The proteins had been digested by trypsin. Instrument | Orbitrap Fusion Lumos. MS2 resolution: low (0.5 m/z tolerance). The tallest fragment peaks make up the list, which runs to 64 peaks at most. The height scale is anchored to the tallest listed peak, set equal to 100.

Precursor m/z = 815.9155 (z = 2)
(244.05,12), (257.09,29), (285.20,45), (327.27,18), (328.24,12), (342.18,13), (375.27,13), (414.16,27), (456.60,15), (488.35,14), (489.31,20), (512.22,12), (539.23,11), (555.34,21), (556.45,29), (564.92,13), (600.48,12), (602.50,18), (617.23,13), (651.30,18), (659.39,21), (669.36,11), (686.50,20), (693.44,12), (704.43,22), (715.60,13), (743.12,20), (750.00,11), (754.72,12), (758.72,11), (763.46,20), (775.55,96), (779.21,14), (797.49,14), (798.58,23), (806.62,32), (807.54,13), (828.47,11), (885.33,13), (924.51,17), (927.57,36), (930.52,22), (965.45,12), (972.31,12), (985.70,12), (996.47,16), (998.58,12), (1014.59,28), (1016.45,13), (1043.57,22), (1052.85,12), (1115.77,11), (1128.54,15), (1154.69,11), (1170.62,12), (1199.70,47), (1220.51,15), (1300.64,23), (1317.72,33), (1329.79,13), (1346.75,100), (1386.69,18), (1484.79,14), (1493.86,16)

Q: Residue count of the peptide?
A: The peptide has 14 residues.

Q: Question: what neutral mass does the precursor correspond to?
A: The calculation (m/z − 1.00728) × 2 returns 1629.816 Da.

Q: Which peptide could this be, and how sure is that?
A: {"HFFGQSPELQELAK": 0.99}

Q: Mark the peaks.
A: 927.57 (y8), 1014.59 (y9 +S), 1199.70 (y11 +GQ), 1346.75 (y12 +F), 1493.86 (y13 +F), 285.20 (b2 +HF), 489.31 (b4 +FG), 617.23 (b5 +Q), 704.43 (b6 +S), 930.52 (b8 +PE), 1043.57 (b9 +L), 1300.64 (b11 +QE), 1484.79 (b13 +LA), 743.12 (b13^2), 414.16 (b3-H2O), 806.62 (precursor-H2O^2)

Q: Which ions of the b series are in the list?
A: b2, b4, b5, b6, b8, b9, b11 and b13.

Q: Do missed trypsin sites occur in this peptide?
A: No missed cleavages.

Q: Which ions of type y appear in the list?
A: y8, y9, y11, y12 and y13.

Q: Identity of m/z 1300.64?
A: The signal at m/z 1300.64 is annotated b11: the first 11 residues (HFFGQSPELQE), charge 1+.